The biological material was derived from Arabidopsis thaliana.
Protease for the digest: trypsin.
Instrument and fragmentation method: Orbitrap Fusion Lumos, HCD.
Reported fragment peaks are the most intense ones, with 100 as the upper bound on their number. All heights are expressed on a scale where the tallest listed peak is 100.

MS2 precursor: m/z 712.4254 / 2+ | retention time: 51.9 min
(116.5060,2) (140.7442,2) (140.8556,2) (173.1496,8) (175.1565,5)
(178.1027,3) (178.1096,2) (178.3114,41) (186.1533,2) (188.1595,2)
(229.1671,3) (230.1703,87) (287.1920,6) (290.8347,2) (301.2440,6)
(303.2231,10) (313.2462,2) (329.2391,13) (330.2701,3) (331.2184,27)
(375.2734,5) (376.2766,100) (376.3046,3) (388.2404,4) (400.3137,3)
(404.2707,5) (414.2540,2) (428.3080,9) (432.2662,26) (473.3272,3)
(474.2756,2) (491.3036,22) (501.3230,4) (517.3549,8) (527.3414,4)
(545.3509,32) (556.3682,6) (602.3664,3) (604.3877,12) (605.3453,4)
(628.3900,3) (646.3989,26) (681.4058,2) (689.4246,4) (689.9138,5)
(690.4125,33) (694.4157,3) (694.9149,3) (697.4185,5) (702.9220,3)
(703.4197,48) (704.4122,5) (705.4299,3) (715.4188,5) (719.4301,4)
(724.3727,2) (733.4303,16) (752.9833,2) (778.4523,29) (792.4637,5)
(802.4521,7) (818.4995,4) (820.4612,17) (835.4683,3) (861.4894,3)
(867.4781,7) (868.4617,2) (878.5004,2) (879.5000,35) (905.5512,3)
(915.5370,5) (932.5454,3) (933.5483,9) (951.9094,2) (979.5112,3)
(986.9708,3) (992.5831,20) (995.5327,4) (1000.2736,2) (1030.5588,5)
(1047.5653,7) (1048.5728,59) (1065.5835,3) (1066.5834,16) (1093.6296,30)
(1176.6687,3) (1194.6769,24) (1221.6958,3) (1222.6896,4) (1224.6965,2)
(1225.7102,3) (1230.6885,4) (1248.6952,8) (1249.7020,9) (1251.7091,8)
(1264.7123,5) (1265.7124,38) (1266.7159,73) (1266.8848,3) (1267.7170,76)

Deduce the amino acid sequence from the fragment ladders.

The precursor ion at m/z 712.4254 carries charge 2+, so its neutral mass is 1422.836 Da.

Starting from water plus a proton (19.018), the y series reads from the C-terminus:
y1 376.2766: +357.2588 = K(+229.16)
y2 491.3036: +115.0270 = D
y3 604.3877: +113.0841 = L/I
y5 778.4523: +174.0646 = tentatively S + S
y6 879.5000: +101.0477 = T
y7 992.5831: +113.0831 = L/I
y8 1093.6296: +101.0465 = T
Mass difference, last y ion to MH+: 330.21 = T with the terminal +229.16

Series: b; read from: N-terminus; start: a proton (1.007):
b1 331.2184: +330.2111 = T with the terminal +229.16
b2 432.2662: +101.0478 = T
b3 545.3509: +113.0847 = L/I
b4 646.3989: +101.0480 = T
b5 733.4303: +87.0314 = S
b6 820.4612: +87.0309 = S
b7 933.5483: +113.0871 = L/I
b8 1048.5728: +115.0245 = D
MH+ - H2O - last b ion: 357.26 = K(+229.16)

The matched peptide is [+229.1629]-TTLTSSLDK[+229.1629], calculated mass 1422.834 Da. These steps cannot tell L from I.

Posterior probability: 0.99
Fragment assignments:
y1: 376.2766
intact tag: 230.1703
b8: 1048.5728
precursor-H2O++: 703.4197
y6: 879.5000
b3: 545.3509
y8: 1093.6296
y5: 778.4523
b1: 331.2184
b4: 646.3989
b2: 432.2662
y2: 491.3036
y7: 992.5831
b6: 820.4612
b5: 733.4303
y3: 604.3877
a1: 303.2231
b7: 933.5483
a3: 517.3549
b6-H2O: 802.4521
b5-H2O: 715.4188
b7-H2O: 915.5370
a2: 404.2707
a6: 792.4637
b8-H2O: 1030.5588
b3-H2O: 527.3414
a7: 905.5512
b4-H2O: 628.3900
y6-H2O: 861.4894
b2-H2O: 414.2540
y2-NH3: 474.2756
Likely also present: [+229.1629]-VVQYVNDK[+229.1629] [z=2] - b2 428.3080, b3 556.3682, y3 605.3453, y4 704.4122, b4 719.4301, b5 818.4995, y5 867.4781, b6 932.5454, y6 995.5327, b7 1047.5653